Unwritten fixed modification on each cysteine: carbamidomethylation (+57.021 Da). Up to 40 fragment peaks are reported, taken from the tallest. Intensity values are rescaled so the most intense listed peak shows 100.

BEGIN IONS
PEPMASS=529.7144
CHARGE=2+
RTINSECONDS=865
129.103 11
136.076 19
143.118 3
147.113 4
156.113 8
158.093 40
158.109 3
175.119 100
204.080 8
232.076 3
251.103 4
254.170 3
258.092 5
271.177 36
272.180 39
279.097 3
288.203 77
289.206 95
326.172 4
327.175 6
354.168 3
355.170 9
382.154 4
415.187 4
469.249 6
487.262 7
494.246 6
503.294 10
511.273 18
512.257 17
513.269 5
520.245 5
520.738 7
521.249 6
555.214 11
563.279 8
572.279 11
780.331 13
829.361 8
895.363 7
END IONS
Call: YDGCTTEGR
Certainty: 98%
Modifications: only the fixed ones; Share of listed intensity explained: 31%; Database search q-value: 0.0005; Protein: 72 kDa type IV collagenase (mmp2, A0A8C4DHJ8); Position in protein: 302-310; Order taken from the database: G3-C4, T5-G8
Identified fragments:
- 136.076: Y immonium
- 158.093: y1-NH3
- 175.119: y1
- 251.103: a2
- 279.097: b2
- 382.154: y7-NH3++
- 563.279: y5
- 780.331: y7
- 895.363: y8

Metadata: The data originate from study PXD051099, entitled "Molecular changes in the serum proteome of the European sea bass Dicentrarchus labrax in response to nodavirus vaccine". In terms of species, the sample is from Dicentrarchus labrax. The sample: material: blood serum. Digested with trypsin. Instrument of acquisition: Orbitrap Exploris 480.